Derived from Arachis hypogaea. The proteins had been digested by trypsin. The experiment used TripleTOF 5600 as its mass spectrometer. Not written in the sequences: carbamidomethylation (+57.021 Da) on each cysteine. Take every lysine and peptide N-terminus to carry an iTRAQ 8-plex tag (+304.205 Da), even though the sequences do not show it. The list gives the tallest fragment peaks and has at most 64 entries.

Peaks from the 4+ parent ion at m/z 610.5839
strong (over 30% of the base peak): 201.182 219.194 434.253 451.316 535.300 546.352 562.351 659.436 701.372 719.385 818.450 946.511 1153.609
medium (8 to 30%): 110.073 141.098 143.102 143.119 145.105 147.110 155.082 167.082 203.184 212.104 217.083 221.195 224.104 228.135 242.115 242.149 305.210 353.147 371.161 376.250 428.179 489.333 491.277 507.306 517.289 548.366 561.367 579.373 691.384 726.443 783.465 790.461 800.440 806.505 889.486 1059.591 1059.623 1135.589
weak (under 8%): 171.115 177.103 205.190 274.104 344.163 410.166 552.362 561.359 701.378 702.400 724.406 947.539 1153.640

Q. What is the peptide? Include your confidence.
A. ETPSVAGIINPGSEGFQK
Chance of being right: 99%
Alternatives: none close

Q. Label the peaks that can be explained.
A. 155.082 -> PG internal; 217.083 -> SE internal; 228.135 -> IN internal; 242.149 -> AGI internal; 274.104 -> GSE internal; 305.210 -> tag ion; 434.253 -> b1; 451.316 -> y1; 507.306 -> a2; 517.289 -> b2-H2O; 535.300 -> b2; 561.367 -> y2-H2O; 562.351 -> y2-NH3; 579.373 -> y2; 691.384 -> a4; 701.378 -> b4-H2O; 719.385 -> b4; 726.443 -> y3; 783.465 -> y4; 790.461 -> a5; 800.440 -> b5-H2O; 818.450 -> b5; 889.486 -> b6; 946.511 -> b7; 1059.591 -> b8; 1135.589 -> y8-H2O; 1153.609 -> y8